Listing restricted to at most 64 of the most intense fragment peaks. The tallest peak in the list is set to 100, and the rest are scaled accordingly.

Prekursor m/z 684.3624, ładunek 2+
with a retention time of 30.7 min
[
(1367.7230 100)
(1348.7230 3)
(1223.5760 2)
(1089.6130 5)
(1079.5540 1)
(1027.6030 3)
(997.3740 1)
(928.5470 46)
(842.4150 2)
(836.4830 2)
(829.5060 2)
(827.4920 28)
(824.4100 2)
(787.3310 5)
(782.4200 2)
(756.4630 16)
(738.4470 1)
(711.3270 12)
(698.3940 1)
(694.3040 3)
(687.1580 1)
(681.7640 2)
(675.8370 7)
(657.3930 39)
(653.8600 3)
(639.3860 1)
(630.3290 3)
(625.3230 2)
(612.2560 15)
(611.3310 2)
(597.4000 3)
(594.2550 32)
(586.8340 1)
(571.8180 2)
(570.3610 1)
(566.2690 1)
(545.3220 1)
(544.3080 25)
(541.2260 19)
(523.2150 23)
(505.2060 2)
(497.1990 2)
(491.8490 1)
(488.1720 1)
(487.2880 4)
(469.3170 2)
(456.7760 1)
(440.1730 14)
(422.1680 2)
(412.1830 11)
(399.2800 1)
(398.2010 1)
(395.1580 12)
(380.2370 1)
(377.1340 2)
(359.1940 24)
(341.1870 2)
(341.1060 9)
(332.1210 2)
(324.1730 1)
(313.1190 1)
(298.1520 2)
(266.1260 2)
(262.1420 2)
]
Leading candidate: [-17.0265]-QNDVTAVLGKPDK, 99%
Modifications: cyclisation to pyroglutamate on the N-terminus
Calculated monoisotopic mass: 1366.7092 Da
Error: +0.7 ppm
Explained intensity: 66%
Bonds covered: 10 of 12
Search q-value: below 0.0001
Residues the ladder does not order: Q1-N2, D12-K13
What each peak is:
262.1420  y2
313.1190  a3
341.1060  b3
341.1870  y3-H2O
359.1940  y3
398.2010  GKPD internal
412.1830  a4
422.1680  b4-H2O
440.1730  b4
487.2880  y4
523.2150  b5-H2O
541.2260  b5
544.3080  y5
571.8180  y11^2
594.2550  b6-H2O
612.2560  b6
639.3860  y6-H2O
657.3930  y6
675.8370  p-NH3^2
694.3040  b7-NH3
711.3270  b7
738.4470  y7-H2O
756.4630  y7
824.4100  b8
827.4920  y8
928.5470  y9
1027.6030  y10

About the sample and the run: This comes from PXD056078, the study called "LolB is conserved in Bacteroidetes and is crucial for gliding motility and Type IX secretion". Sample from Flavobacterium johnsoniae. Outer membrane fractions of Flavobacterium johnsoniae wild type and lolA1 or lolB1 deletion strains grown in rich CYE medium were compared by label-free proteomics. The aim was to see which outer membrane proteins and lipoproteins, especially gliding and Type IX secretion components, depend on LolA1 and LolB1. Membranes pelleted by ultracentrifugation, inner membrane solubilized with N-lauroylsarcosine; FASP trypsin digestion; nanoElute2 60 min gradient, C18 25 cm column; timsTOF Pro PASEF; PEAKS label-free quantification. Proteins were digested with trypsin. MS/MS acquired on timsTOF Pro.